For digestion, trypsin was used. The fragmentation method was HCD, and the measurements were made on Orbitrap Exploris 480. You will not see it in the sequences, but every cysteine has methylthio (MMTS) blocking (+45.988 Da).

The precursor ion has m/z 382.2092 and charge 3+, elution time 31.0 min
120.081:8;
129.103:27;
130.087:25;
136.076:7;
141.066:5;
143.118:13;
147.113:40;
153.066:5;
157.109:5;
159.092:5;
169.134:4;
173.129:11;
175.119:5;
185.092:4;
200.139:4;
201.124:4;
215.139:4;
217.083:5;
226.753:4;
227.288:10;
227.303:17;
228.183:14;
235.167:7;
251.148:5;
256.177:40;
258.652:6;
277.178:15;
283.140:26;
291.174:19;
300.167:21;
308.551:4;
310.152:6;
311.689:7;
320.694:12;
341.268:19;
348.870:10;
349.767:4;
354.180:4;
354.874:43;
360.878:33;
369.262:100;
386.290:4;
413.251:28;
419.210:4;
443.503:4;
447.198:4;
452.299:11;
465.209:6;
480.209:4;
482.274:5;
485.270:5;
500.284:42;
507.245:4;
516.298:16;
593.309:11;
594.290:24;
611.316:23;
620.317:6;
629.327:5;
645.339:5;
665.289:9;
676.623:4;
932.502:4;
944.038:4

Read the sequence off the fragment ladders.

Precursor: m/z 382.2092; charge: 3+; neutral mass: 1143.606 Da.

y series, reading in from the C-terminus, initial value water plus a proton (19.018):
y1 147.113: +128.095 = K
y2 300.167: +153.054 = H(+15.99)
y3 413.251: +113.084 = L/I
y4 500.284: +87.033 = S
y5 629.327: +129.043 = E
Spacing between the final y ion and MH+: 515.29 = residues left unassigned

For the b series, read from the N-terminus and start from a proton (1.007):
b2 256.177: +255.170 = maybe R + V; order not shown
b3 369.262: +113.085 = L/I
b4 516.298: +147.036 = M(+15.99)
b5 645.339: +129.041 = E

These singly charged ions give only part of the sequence: (255.170 Da)LM[+15.9949]ESLH[+15.9949]K. L is written for L/I.

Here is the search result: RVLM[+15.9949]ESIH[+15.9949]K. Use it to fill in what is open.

RV accounts for the 255.170 gap (calc. 255.170).
The peptide's calculated mass is 1143.607 Da.

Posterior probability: 90%
Assignments:
* 129.103 = y1-H2O+
* 130.087 = y1-NH3+
* 147.113 = y1+
* 173.129 = internal-SI-CO
* 201.124 = internal-SI
* 217.083 = internal-ES
* 228.183 = a2+
* 256.177 = b2+
* 258.652 = b4++
* 283.140 = y2-NH3+
* 300.167 = y2+
* 341.268 = a3+
* 354.180 = internal-SIH[+15.9949]
* 360.878 = precursor-CH4SO+++
* 369.262 = b3+
* 413.251 = y3+
* 452.299 = b4-CH4SO+
* 482.274 = y4-H2O+
* 500.284 = y4+
* 516.298 = b4+
* 611.316 = y5-H2O+
* 629.327 = y5+
* 645.339 = b5+